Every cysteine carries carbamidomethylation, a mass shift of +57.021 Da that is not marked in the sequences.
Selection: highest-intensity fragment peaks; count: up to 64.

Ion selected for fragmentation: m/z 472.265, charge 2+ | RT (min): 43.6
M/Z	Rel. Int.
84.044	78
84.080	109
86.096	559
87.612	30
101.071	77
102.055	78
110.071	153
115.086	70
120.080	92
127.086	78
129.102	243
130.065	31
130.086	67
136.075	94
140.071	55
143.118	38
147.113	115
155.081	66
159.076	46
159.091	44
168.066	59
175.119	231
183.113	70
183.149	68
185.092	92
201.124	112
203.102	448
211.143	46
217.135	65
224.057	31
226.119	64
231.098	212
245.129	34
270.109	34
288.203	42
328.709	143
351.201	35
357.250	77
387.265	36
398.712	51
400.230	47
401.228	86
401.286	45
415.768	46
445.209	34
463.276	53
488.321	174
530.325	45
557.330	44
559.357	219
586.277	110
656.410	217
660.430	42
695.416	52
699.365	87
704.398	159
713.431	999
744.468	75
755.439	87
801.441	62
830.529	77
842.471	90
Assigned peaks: 175.119 -> y1 | 288.203 -> y2 | 401.286 -> y3 | 488.321 -> y4 | 559.357 -> y5 | 656.410 -> y6 | 328.709 -> y6²⁺ | 713.431 -> y7 | 842.471 -> y8 | 231.098 -> b2 | 695.416 -> y7-H2O | 270.109 -> b3-H2O | 203.102 -> a2 | 127.086 -> int GP-CO | 155.081 -> int GP | 159.076 -> int AS | 183.113 -> int SL-H2O | 201.124 -> int SL | 226.119 -> int GPA | 84.044 -> imm. E-H2O | 86.096 -> imm. L/I | 102.055 -> imm. E
Best match: TEGPASLLR
Probability correct: 99%
Formula: C40H70N12O14
Calculated mass: 942.5134 Da
Matched intensity: 59%
Backbone bonds with an ion: 8 of 8
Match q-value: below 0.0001
From protein: Mitochondrial carrier superfamily protein (TGME49_293350, A0A125YWM7)
Residues: 440-448
Neutral mass: 942.515 Da

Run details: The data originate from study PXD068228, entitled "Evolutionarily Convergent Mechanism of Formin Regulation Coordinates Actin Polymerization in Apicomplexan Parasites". Sample source (organism): Toxoplasma gondii ME49. Experimental condition: strain: ME49; extract: in-gel tryptic digest. Peptides were generated by digestion with trypsin. Mass spectrometer used: Orbitrap Eclipse.